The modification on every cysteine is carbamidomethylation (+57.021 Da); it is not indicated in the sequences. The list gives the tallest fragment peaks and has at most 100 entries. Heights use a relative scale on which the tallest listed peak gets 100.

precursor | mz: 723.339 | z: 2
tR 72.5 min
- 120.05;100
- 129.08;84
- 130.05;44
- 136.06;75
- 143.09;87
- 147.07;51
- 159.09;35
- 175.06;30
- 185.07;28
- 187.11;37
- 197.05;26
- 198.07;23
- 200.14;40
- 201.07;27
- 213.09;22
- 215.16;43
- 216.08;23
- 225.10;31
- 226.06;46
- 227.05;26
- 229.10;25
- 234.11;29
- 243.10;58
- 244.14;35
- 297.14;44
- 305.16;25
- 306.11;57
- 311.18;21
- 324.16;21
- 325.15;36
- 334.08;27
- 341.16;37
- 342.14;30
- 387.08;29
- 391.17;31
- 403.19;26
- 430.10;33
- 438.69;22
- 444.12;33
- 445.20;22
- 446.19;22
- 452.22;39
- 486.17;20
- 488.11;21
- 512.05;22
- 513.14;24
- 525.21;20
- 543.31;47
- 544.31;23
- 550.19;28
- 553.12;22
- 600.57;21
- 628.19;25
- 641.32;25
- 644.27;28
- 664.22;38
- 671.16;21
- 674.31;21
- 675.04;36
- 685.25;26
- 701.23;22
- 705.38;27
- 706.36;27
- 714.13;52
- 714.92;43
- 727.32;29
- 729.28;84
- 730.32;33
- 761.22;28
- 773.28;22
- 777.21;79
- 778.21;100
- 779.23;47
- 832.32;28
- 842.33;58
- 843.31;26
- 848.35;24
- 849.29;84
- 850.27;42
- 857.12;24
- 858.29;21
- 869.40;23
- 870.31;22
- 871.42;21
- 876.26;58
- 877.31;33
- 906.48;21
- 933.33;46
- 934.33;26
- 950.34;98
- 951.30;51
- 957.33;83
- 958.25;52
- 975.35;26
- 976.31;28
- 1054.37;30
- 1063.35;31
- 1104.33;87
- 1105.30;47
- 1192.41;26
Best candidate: QNVFDDFQFASK (confidence 0.99)
Elemental formula: C66H92N16O21; Calculated mass: 1444.6623 Da; Backbone bonds with an ion: 9 of 11; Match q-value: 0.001
Labelled peaks: 147.07 = y1, 234.11 = y2, 305.16 = y3, 452.22 = y4, 727.32 = y6, 842.33 = y7, 957.33 = y8, 1104.33 = y9, 243.10 = b2, 129.08 = y1-H2O, 226.06 = b2-NH3, 324.16 = b3-H2O, 701.23 = b6-H2O, 848.35 = b7-H2O, 976.31 = b8-H2O, 215.16 = a2, 714.13 = precursor-H2O²⁺, 120.05 = F immonium, 843.31 = y7 iso1, 958.25 = y8 iso1, 1105.30 = y9 iso1

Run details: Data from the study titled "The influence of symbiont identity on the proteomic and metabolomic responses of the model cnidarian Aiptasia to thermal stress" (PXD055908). Species: Exaiptasia diaphana. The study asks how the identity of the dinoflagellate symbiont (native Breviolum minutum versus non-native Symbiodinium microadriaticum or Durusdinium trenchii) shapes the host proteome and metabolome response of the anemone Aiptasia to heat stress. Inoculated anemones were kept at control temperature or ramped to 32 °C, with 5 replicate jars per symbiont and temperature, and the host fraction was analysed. Sample conditions: material: host tissue fraction (symbionts removed). Proteins were cut into peptides with trypsin. Fragmentation by HCD; spectra measured on Orbitrap Fusion Lumos. The fragment scans are low resolution (about ±0.5 m/z).